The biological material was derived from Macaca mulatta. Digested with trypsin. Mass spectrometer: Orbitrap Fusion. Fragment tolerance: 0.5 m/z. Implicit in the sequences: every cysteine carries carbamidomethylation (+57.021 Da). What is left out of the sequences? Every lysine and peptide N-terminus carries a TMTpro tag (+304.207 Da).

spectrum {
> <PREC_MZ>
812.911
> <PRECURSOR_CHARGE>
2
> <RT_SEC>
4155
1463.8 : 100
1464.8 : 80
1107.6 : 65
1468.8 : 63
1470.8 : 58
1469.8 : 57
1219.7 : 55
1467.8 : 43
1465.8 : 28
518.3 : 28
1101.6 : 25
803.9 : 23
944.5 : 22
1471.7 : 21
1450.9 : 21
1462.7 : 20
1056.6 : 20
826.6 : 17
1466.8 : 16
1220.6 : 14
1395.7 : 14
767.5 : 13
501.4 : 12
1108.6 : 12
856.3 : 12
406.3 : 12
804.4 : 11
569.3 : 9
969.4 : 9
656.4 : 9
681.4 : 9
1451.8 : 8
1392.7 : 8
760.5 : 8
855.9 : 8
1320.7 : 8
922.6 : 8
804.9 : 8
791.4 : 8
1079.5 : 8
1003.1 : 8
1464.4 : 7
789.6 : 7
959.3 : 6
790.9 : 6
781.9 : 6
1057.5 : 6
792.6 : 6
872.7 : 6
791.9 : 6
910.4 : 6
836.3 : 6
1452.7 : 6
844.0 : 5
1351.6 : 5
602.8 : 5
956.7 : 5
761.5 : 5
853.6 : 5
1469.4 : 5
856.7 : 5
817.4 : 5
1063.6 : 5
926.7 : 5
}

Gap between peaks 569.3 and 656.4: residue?
The two peaks differ by 87.1; this matches serine (S), residue mass 87.0.

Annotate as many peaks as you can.
518.3 is y4, 681.4 is y5, 969.4 is y7, 1056.6 is y8, 1219.7 is y9, 406.3 is b1, 569.3 is b2, 656.4 is b3, 944.5 is b5, 1107.6 is b6, 1351.6 is b8, 1450.9 is b9, 501.4 is y4-NH3, 791.4 is y6-H2O, 926.7 is b5-H2O, 1079.5 is a6, 803.9 is precursor-H2O++, 1057.5 is y8 13C, 1108.6 is b6 13C, 1220.6 is y9 13C, 1451.8 is b9 13C

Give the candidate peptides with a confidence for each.
1. TYSCQYPFVR: 99%

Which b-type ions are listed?
b1, b2, b3, b5, b6, b8 and b9.

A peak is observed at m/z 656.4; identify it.
m/z 656.4: b3, the first 3 residues (TYS), charge 1+.

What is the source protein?
Cysteine rich secretory protein 3 (CRISP3, F7FY55), residues 272 to 281; it is shared, with other genes numbering 1.

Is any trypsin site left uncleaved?
None were missed.